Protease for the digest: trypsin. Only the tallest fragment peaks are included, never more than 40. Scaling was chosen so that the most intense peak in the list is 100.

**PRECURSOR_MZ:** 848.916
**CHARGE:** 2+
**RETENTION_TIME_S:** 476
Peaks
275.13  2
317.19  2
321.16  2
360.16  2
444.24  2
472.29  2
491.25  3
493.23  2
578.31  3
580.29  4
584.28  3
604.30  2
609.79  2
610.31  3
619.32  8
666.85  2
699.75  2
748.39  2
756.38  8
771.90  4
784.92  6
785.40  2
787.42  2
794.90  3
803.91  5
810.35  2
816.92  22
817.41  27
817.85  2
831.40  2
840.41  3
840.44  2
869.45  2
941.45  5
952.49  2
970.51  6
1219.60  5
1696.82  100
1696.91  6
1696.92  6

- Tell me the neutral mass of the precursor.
  1695.817 Da, found by subtracting 1.00728 from the m/z and multiplying the difference by 2.

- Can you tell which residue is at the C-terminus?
  Arginine, written R.

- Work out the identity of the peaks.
  491.25,y5
580.29,b5
609.79,y11(2+)
619.32,y6
756.38,y7
810.35,b7-H2O
816.92,parent-CH4SO(2+)
817.41,parent-CH4SO(2+) 13C
840.41,parent-NH3(2+)
869.45,y8
941.45,b8
952.49,y9-H2O
970.51,y9
1696.82,parent

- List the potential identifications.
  {"M[+15.9949]AFLTM[+15.9949]TLHQGGTTR": "firm, 99%"}

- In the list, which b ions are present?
  b5 and b8.